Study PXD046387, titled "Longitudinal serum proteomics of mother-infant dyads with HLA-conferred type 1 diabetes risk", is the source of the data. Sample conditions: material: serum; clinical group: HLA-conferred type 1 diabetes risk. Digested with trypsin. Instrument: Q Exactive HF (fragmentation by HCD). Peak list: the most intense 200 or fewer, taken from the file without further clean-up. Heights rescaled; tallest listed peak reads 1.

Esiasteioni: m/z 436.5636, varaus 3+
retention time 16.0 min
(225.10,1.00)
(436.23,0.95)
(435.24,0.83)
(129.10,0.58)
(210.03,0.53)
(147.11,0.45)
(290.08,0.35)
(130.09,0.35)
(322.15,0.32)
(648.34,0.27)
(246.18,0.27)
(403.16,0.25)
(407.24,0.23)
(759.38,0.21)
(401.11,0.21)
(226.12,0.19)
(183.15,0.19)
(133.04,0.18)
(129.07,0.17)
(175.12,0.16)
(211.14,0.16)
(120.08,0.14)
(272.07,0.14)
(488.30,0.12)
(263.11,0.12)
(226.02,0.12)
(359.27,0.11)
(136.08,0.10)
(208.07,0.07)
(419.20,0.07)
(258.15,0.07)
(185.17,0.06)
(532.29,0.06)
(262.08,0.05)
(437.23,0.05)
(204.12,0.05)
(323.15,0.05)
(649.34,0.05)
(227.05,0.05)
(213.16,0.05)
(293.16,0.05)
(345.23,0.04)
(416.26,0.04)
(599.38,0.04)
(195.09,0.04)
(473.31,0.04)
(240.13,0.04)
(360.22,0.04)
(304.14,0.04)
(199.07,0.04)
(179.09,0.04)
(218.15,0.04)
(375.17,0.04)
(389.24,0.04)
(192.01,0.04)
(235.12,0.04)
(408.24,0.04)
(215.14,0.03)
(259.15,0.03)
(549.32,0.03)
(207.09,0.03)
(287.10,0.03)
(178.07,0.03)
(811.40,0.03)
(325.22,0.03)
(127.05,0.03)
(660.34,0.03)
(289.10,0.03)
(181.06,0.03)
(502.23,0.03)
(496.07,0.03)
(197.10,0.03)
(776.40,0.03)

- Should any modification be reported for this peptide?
  Yes. Modification(s): carbamidomethylation on C7.

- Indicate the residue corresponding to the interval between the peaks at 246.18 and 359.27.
  The residue mass of leucine or isoleucine (L/I) is 113.08, which matches the gap of 113.09.

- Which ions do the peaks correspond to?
  147.11  y1
246.18  y2
359.27  y3
488.30  y4
648.34  y5
776.40  y6
225.10  b2
322.15  b3
532.29  b5
660.34  b6
129.10  y1-H2O
130.09  y1-NH3
759.38  y6-NH3
207.09  b2-H2O
304.14  b3-H2O
197.10  a2
403.16  internal C(+57.02)EI
133.04  imm(C(cam))
323.15  b3 13C

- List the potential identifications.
  SHPLPQC(+57.02)EIVK (almost certain, 99%)

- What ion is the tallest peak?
  The peak at m/z 225.10 is assigned to b2, which represents the first 2 residues (SH), charge 1+.

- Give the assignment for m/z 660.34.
  m/z 660.34 is b6: the first 6 residues (SHPLPQ), charge 1+.